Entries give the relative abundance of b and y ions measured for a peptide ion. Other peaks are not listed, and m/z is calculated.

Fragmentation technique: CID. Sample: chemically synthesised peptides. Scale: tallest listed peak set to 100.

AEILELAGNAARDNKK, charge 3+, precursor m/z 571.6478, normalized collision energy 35
201.0870		8 <b2>
314.1711		10 <b3>
366.2116		1 <y6^2+>
389.2507		2 <y3>
401.7301		1 <y7^2+>
427.2551		5 <b4>
458.7516		3 <y8^2+>
487.2623		30 <y9^2+>
522.7809		15 <y10^2+>
556.2977		9 <b5>
579.3229		10 <y11^2+>
643.8442		34 <y12^2+>
660.3787		1 <y5>
662.8464		3 <b13^2+>
669.3818		6 <b6>
700.3862		91 <y13^2+>
719.8679		1 <b14^2+>
740.4189		6 <b7>
756.9283		100 <y14^2+>
783.9153		4 <b15^2+>
821.4496		3 <y15^2+>

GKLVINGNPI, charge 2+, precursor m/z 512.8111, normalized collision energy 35
186.1237		2 <b2>
229.1547		27 <y2>
299.2078		3 <b3>
313.2052		1 <b6^2+>
343.1976		2 <y3>
398.2762		21 <b4>
400.2191		10 <y4>
447.2638		23 <b9^2+>
484.3004		100 <y9^2+>
625.4032		6 <b6>
627.3461		16 <y6>
682.4246		2 <b7>
726.4145		3 <y7>
796.4676		30 <b8>
839.4985		4 <y8>
893.5203		4 <b9>

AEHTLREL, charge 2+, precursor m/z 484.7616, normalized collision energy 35
201.0870		3 <b2>
338.1459		13 <b3>
354.6930		5 <b6^2+>
384.7218		100 <y6^2+>
417.2456		9 <y3>
419.2143		20 <b7^2+>
439.1936		8 <b4>
449.2431		5 <y7^2+>
530.3297		13 <y4>
552.2776		3 <b5>
631.3774		30 <y5>
708.3787		4 <b6>
768.4363		8 <y6>
837.4213		2 <b7>

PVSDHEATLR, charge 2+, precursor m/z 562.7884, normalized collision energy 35
175.1190		2 <y1>
197.1284		15 <b2>
284.1605		3 <b3>
288.2030		3 <y2>
363.6983		10 <y6^2+>
389.2507		10 <y3>
399.1874		24 <b4>
421.2118		4 <y7^2+>
460.2878		44 <y4>
464.7278		83 <y8^2+>
475.7325		9 <b9^2+>
514.2620		87 <y9^2+>
536.2463		32 <b5>
589.3304		24 <y5>
665.2889		14 <b6>
726.3893		49 <y6>
736.3260		4 <b7>
837.3737		1 <b8>
841.4163		11 <y7>
928.4483		100 <y8>
950.4578		6 <b9>
1027.5167		5 <y9>

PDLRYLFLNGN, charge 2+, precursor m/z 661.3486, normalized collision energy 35
213.0870		6 <b2>
304.1252		17 <y3>
417.2092		17 <y4>
453.2476		6 <b7^2+>
482.2722		26 <b4>
498.7667		6 <y8^2+>
509.7896		20 <b8^2+>
555.3087		3 <y9^2+>
564.2776		66 <y5>
566.8111		66 <b9^2+>
595.3218		51 <b10^2+>
612.8222		11 <y10^2+>
645.3355		23 <b5>
758.4196		100 <b6>
840.4250		6 <y7>
905.4880		91 <b7>
1018.5720		77 <b8>
1109.6102		11 <y9>
1132.6150		3 <b9>
1189.6365		6 <b10>

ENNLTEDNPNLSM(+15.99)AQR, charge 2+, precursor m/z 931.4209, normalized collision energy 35
303.1775		5 <y2>
358.1357		3 <b3>
374.2146		11 <y3>
471.2198		5 <b4>
521.2501		16 <y4>
572.2675		8 <b5>
608.2820		100 <y5>
701.3101		5 <b6>
721.3661		26 <y6>
752.8566		2 <y13^2+>
809.8781		15 <y14^2+>
816.3370		24 <b7>
835.4091		18 <y7>
1027.4327		2 <b9>
1046.5048		76 <y9>
1141.4756		8 <b10>
1161.5317		69 <y10>
1254.5597		34 <b11>
1290.5743		55 <y11>
1341.5917		11 <b12>
1391.6219		73 <y12>
1488.6271		6 <b13>
1504.7061		5 <y13>
1559.6642		5 <b14>
1687.7228		18 <b15>

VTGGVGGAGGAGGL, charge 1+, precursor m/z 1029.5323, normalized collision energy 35
374.2034		2 <y5>
431.2249		7 <y6>
502.2620		10 <y7>
528.2776		2 <b7>
559.2834		21 <y8>
599.3148		23 <b8>
616.3049		78 <y9>
656.3362		11 <b9>
713.3577		11 <b10>
715.3734		14 <y10>
772.3948		21 <y11>
784.3948		73 <b11>
829.4163		100 <y12>
841.4163		35 <b12>
898.4377		53 <b13>
930.4639		10 <y13>

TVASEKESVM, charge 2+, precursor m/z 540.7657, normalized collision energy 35
201.1234		23 <b2>
249.1267		3 <y2>
272.1605		6 <b3>
359.1925		3 <b4>
405.1891		1 <y7^2+>
416.7060		3 <b8^2+>
440.7077		11 <y8^2+>
465.2014		2 <y4>
466.2402		7 <b9^2+>
488.2351		6 <b5>
490.2419		2 <y9^2+>
593.2963		6 <y5>
616.3301		2 <b6>
722.3389		7 <y6>
745.3727		4 <b7>
809.3710		21 <y7>
832.4047		10 <b8>
880.4081		100 <y8>
931.4731		53 <b9>

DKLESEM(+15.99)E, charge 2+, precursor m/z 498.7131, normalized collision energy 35
148.0604		3 <y1>
244.1292		14 <b2>
295.0958		28 <y2>
351.6689		1 <b6^2+>
357.2133		9 <b3>
424.1384		14 <y3>
425.1866		13 <b7^2+>
441.1997		9 <y7^2+>
486.2558		100 <b4>
511.1704		63 <y4>
573.2878		8 <b5>
640.2131		11 <y5>
702.3304		20 <b6>
753.2971		37 <y6>
849.3658		26 <b7>

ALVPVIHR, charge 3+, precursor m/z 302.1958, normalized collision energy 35
156.5926		19 <y2^2+>
175.1190		2 <y1>
185.1284		19 <b2>
262.6688		3 <y4^2+>
284.1969		5 <b3>
311.1952		27 <y5^2+>
312.1779		2 <y2>
360.7294		100 <y6^2+>
365.7342		2 <b7^2+>
417.2714		5 <y7^2+>
425.2619		2 <y3>